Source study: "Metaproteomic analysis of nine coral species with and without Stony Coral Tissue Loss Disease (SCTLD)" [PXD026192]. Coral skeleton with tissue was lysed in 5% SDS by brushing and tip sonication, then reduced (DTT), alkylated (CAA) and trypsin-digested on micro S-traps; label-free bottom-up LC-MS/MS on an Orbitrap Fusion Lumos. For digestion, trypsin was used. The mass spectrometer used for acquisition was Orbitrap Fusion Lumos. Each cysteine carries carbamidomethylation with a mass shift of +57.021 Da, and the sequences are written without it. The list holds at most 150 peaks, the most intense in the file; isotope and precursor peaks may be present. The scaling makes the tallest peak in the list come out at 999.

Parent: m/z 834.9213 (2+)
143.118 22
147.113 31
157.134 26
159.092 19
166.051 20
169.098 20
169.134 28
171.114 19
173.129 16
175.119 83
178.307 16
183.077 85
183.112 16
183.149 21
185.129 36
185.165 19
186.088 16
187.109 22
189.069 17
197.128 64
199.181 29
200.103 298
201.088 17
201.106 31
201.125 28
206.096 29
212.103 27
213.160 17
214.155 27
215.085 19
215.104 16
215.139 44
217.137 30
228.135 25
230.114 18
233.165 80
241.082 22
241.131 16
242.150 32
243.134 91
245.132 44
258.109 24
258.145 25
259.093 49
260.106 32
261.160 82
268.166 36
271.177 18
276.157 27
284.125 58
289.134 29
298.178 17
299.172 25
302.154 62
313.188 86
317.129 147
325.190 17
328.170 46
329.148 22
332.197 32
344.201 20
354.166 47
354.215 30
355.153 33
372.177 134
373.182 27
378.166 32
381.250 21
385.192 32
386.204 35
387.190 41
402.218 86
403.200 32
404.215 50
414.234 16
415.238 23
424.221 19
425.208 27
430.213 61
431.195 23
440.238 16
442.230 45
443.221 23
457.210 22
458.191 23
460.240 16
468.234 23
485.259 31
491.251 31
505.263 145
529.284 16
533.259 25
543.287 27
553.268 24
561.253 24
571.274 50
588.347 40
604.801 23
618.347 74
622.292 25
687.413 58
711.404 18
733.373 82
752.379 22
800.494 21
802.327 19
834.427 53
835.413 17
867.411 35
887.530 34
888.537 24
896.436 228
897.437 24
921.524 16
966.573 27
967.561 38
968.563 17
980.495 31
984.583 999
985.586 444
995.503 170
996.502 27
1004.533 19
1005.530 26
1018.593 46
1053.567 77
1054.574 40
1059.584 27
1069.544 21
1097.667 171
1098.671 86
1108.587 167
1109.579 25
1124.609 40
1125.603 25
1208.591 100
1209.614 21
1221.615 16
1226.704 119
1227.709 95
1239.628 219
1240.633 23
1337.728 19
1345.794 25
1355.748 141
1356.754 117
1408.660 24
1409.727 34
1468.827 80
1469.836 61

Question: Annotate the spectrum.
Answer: y1 = 147.113, y2 = 276.157, y3 = 404.215, y4 = 505.263, y5 = 618.347, y6 = 733.373, y7 = 896.436, y8 = 995.503, y9 = 1108.587, y10 = 1239.628, y12 = 1409.727, b3 = 260.106, b4 = 317.129, b5 = 430.213, b6 = 561.253, y2-18 = 258.145, y3-18 = 386.204, y3-17 = 387.190, y10-18 = 1221.615, a4 = 289.134, a5 = 402.218, a6 = 533.259, internal MGI = 302.154, internal MLV = 344.201, internal VYD = 378.166, internal GIML = 415.238, internal LVYD = 491.251, y7 13C = 897.437, y8 13C = 996.502, y10 13C = 1240.633

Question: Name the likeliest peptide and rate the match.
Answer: GAMGIMLVYDITQEK (confidence 99%)

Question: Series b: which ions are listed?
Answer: b3, b4, b5 and b6.

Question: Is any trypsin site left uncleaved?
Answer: No, none.

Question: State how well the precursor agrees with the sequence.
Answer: The calculated m/z equals 834.9204; accordingly, the error equals +1.1 ppm.

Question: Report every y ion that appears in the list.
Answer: y1, y2, y3, y4, y5, y6, y7, y8, y9, y10 and y12.